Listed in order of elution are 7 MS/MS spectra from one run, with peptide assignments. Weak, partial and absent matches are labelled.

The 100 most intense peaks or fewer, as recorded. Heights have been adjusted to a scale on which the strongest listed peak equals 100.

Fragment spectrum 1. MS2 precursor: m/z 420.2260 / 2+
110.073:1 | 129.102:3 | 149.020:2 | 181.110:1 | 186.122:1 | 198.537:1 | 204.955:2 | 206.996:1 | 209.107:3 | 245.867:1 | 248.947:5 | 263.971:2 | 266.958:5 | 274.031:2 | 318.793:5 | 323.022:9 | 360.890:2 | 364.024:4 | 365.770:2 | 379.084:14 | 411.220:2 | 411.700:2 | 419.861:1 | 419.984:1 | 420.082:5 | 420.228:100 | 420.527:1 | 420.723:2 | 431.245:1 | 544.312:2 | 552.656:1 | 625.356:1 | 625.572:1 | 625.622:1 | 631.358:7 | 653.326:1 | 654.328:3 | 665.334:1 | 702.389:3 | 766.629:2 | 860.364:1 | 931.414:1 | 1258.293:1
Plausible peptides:
  HASLAGQR: 75%
  something unlisted: 25%
Peak annotations: precursor^2+ 420.228 | y6 631.358 | y7 702.389 | b2 209.107 | precursor-18^2+ 411.220 | y5 544.312 | imm H 110.073 | a2 181.110 | b7 665.334

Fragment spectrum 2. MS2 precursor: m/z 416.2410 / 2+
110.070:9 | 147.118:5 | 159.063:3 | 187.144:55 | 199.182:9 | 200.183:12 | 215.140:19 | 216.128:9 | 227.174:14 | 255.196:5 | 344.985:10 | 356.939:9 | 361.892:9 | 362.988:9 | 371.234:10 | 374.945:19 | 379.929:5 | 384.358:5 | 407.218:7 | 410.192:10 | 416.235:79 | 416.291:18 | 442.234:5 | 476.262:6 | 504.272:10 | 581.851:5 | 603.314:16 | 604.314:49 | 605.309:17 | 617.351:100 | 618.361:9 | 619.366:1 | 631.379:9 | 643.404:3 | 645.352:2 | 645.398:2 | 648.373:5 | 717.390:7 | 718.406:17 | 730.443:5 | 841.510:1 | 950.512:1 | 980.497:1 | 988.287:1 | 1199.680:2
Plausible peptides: unassigned

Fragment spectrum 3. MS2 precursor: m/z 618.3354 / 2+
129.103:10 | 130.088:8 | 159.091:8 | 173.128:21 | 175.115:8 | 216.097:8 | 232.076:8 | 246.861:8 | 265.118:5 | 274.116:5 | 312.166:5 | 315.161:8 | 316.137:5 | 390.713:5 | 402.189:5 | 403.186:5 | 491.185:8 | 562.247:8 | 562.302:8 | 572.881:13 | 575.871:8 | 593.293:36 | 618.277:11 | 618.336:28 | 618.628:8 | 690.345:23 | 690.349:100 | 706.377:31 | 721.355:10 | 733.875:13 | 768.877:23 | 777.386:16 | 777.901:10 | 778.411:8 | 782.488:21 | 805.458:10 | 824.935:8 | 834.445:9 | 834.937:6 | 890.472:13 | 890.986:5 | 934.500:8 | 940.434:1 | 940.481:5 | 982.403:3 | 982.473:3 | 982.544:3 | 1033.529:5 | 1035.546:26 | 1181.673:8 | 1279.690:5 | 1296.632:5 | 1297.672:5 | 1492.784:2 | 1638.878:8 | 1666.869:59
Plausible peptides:
  SLTEVEAFALR: 80%
  something unlisted: 20%
Peak annotations: y6 706.377 | precursor^2+ 618.336 | y9 1035.546 | a2 173.128 | y7 805.458 | y8 934.500

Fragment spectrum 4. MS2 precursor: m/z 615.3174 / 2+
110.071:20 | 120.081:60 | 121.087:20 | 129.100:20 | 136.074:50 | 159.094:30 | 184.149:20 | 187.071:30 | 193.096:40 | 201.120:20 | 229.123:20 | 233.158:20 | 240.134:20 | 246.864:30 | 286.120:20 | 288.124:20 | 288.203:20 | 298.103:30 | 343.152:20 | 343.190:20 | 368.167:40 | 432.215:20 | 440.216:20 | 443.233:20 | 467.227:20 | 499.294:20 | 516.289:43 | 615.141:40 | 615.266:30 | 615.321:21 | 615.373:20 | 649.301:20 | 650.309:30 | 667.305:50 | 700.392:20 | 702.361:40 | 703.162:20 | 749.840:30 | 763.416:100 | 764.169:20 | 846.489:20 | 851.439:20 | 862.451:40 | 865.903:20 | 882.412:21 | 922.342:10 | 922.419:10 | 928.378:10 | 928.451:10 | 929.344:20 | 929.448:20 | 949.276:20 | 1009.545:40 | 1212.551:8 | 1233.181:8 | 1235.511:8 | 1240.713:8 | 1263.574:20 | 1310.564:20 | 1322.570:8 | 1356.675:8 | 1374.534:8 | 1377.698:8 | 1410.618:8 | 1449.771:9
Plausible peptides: none found

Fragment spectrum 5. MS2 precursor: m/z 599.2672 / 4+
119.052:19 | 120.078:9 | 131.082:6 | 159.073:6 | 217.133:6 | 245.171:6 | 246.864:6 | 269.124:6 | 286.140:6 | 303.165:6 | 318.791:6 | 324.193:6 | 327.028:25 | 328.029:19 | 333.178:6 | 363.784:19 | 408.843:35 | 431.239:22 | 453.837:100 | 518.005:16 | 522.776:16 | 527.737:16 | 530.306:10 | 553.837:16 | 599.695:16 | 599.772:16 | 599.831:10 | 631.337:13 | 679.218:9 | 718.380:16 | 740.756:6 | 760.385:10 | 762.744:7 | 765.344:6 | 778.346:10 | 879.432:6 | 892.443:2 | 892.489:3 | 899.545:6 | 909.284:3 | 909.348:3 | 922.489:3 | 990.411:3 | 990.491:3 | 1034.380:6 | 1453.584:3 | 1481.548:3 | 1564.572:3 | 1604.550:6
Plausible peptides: unassigned

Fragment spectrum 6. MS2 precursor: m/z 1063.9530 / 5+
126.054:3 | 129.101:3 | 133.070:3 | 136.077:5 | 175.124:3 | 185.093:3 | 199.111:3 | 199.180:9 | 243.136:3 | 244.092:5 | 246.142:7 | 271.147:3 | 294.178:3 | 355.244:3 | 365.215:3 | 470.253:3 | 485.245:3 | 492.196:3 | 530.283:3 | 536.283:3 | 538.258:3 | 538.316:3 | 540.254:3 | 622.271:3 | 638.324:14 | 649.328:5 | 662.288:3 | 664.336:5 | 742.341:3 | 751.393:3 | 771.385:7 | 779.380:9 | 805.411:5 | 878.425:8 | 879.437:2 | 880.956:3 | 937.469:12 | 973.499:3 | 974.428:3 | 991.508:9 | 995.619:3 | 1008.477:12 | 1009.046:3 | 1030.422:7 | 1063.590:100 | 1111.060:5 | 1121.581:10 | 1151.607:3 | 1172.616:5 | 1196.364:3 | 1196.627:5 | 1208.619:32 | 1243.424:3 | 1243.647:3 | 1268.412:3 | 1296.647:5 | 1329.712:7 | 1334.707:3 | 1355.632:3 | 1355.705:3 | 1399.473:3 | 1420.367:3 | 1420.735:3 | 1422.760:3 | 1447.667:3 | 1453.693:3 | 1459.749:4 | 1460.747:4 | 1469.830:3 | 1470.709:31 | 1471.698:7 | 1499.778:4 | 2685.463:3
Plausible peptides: not identified

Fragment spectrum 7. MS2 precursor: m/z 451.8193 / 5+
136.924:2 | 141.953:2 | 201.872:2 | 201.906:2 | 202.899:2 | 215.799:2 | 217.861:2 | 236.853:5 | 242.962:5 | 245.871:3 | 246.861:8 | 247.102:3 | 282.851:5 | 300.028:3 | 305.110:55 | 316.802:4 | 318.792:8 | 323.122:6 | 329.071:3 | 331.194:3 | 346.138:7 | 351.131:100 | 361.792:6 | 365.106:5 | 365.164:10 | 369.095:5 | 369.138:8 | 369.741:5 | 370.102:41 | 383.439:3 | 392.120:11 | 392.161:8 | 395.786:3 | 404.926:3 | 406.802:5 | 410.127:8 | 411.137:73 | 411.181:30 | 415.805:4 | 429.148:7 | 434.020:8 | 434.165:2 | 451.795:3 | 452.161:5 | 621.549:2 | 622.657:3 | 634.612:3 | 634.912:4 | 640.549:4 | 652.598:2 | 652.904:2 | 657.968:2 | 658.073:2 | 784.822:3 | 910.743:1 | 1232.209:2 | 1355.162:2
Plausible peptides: no confident match

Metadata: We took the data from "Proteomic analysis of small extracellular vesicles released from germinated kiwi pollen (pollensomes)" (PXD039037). Species: Actinidia chinensis. Peptides were generated by digestion with trypsin. Recorded on TripleTOF 6600.